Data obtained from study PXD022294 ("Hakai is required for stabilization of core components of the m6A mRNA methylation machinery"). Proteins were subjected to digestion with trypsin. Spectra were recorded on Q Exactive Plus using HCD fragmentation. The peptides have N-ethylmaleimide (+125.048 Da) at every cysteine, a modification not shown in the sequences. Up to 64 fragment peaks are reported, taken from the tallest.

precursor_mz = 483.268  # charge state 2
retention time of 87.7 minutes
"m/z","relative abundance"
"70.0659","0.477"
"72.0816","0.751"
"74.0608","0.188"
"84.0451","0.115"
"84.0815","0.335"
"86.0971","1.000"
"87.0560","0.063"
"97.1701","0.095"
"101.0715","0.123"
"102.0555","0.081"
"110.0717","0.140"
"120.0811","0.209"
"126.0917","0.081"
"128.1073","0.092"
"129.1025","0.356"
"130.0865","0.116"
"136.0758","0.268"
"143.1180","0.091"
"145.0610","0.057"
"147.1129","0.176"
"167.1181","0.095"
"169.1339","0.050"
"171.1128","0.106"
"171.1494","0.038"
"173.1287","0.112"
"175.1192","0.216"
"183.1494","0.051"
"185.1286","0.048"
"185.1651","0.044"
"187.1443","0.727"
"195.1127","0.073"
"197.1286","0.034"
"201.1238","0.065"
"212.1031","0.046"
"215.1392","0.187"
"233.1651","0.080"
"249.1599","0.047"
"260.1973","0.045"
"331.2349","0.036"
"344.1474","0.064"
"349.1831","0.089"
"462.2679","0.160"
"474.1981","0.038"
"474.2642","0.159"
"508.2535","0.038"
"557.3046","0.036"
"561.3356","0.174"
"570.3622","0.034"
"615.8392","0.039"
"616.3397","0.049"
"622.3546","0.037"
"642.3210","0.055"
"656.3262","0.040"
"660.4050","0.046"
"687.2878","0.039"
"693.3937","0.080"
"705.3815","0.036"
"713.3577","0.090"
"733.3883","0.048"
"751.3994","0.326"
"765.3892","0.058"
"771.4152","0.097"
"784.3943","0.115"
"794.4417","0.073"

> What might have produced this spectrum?
TLEQYALK
Est. probability: 99%

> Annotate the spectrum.
a1 at 74.0608, imm E-18 at 84.0451, imm K-17 at 84.0815, imm L/I at 86.0971, imm Q at 101.0715, imm E at 102.0555, y1-18 at 129.1025, y1-17 at 130.0865, imm Y at 136.0758, y1 at 147.1129, a2 at 187.1443, b2-18 at 197.1286, b2 at 215.1392, y2 at 260.1973, y3 at 331.2349, p-18^2 at 474.2642, y5 at 622.3546, y6-18 at 733.3883, y6 at 751.3994

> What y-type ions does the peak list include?
y1, y2, y3, y5 and y6.

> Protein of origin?
GCS light chain (Gclm, Q9VCW6), residues 169 to 176.

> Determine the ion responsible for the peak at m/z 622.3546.
It is y5 at m/z 622.3546: the last 5 residues (QYALK), charge 1+.

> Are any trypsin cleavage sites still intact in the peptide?
None.